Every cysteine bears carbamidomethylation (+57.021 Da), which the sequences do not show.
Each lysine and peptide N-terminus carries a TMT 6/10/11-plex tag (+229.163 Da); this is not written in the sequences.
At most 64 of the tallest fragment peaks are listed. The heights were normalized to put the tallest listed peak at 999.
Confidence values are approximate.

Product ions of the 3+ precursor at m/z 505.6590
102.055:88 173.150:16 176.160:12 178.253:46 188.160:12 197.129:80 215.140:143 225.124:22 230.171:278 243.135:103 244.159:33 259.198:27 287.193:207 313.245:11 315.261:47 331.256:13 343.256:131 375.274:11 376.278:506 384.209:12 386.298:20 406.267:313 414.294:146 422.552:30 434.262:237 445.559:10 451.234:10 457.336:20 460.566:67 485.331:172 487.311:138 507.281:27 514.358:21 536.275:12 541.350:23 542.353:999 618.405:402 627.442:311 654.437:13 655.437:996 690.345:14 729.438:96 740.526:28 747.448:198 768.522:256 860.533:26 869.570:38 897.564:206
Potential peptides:
* LAAGLLQ[Deamidated]LEK (0.99)
Modified residues: deamidation on Q7 | Molecular formula: C64[13C]8H125N13[15N]2O19 | Calculated mass: 1513.9485 Da | Precursor mass error: +4.4 ppm | Matched intensity: 82% | Bond coverage: 8 of 9 | Species: Desulfitobacterium hafniense | Observed mass: 1513.955 Da | Order not shown by the fragments: L8-E9
Explained peaks:
102.055 → E immonium
215.140 → int(LQ[Deamidated]-CO)
230.171 → whole tag
243.135 → int(LQ[Deamidated])
244.159 → y2-H2O++
315.261 → a1
343.256 → b1
376.278 → y1
386.298 → a2
414.294 → b2
457.336 → a3
485.331 → b3
487.311 → y6++
514.358 → a4
542.353 → b4
618.405 → y3
627.442 → a5
655.437 → b5
729.438 → y4-H2O
740.526 → a6
747.448 → y4
768.522 → b6
860.533 → y5
869.570 → a7
897.564 → b7

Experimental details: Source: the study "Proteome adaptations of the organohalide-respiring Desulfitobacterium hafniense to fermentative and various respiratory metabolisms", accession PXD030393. The sample was obtained from Desulfitobacterium hafniense DCB-2. The sample: strain: DCB-2; material: cells; extract: OFF-Gel peptide fraction; fraction: 02. enzyme=trypsin. For these measurements the instrument was Orbitrap Fusion Lumos and fragmentation was done by HCD.